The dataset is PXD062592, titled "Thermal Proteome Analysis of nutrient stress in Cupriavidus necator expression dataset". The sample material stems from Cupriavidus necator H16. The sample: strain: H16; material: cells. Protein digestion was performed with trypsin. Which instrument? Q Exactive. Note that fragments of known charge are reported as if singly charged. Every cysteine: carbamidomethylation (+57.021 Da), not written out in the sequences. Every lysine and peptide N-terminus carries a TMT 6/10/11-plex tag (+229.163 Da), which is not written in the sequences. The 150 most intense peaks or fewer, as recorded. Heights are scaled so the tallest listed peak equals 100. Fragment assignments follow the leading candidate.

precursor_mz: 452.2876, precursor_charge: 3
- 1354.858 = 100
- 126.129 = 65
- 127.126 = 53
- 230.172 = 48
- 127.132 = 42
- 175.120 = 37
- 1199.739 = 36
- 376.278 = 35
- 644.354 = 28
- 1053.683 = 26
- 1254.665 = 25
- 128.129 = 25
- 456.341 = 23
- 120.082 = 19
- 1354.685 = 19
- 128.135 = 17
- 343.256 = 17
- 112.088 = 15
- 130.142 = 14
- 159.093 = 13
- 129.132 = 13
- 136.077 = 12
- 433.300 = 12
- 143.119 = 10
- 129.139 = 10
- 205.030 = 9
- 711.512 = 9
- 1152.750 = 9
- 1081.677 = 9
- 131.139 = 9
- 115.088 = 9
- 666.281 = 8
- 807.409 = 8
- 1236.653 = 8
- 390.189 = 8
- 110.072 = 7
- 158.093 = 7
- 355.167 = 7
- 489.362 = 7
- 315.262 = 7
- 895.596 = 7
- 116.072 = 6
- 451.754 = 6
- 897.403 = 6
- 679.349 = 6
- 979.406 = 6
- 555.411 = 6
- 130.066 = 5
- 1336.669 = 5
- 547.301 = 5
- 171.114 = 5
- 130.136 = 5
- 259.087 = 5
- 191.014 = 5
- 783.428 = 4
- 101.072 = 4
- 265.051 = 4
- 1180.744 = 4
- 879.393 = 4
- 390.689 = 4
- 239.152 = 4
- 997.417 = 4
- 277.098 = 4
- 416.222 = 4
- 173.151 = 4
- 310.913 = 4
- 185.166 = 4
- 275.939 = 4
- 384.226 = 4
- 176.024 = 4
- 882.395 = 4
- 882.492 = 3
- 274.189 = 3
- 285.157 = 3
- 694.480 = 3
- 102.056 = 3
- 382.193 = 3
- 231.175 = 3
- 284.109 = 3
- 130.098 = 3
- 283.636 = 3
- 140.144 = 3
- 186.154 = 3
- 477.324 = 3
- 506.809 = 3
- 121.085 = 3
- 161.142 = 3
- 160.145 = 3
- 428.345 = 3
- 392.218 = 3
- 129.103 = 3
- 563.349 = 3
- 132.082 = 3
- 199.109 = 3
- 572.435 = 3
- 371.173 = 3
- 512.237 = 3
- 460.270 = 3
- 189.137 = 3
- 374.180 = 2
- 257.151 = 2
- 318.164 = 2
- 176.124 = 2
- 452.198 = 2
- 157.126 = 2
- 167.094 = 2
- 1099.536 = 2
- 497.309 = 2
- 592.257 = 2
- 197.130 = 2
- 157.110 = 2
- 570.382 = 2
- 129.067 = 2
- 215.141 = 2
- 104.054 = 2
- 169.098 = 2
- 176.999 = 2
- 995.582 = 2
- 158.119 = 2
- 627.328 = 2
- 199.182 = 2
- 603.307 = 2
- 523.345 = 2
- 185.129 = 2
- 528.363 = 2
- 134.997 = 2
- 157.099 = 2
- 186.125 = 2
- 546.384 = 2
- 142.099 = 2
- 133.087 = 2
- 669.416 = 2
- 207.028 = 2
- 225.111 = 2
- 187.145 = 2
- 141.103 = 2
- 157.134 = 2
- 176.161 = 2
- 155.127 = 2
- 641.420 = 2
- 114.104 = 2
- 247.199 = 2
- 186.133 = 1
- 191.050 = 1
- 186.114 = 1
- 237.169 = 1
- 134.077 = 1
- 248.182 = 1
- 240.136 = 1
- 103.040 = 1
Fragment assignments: 175.120: y1, 274.189: y2, 460.270: y3, 547.301: y4, 644.354: y5, 506.809: y8++, 343.256: b1, 456.341: b2, 555.411: b3, 711.512: b4, 895.596: b6, 1081.677: b7, 1180.744: b8, 157.110: y1-H2O, 158.093: y1-NH3, 627.328: y5-NH3, 783.428: y6-NH3, 392.218: y6-NH3++, 882.492: y7-NH3, 995.582: y8-NH3, 694.480: b4-NH3, 315.262: a1, 428.345: a2, 1053.683: a7, 1152.750: a8, 1354.858: prec, 371.173: internal-PSW, 112.088: R-NH3 immonium, 159.093: W immonium, 230.172: cleaved tag, 126.129: reporter ion, 127.126: reporter ion, 127.132: reporter ion, 128.129: reporter ion, 128.135: reporter ion, 129.132: reporter ion, 129.139: reporter ion, 130.136: reporter ion, 130.142: reporter ion, 131.139: reporter ion, 176.124: y1 iso1, 231.175: cleaved tag iso1
Call: LLVRPSWVR
ID confidence: 99%
Mods: only the fixed ones; Formula: C61[13C]4H108N17[15N]O13; Calculated mass: 1353.8448 Da; Cleavages seen: 8 of 8; Source protein: Anti-sigma factor (rseA, Q0K8M6); Protein positions: 99-107; Organism: Cupriavidus necator; Residues whose order the peaks leave open: none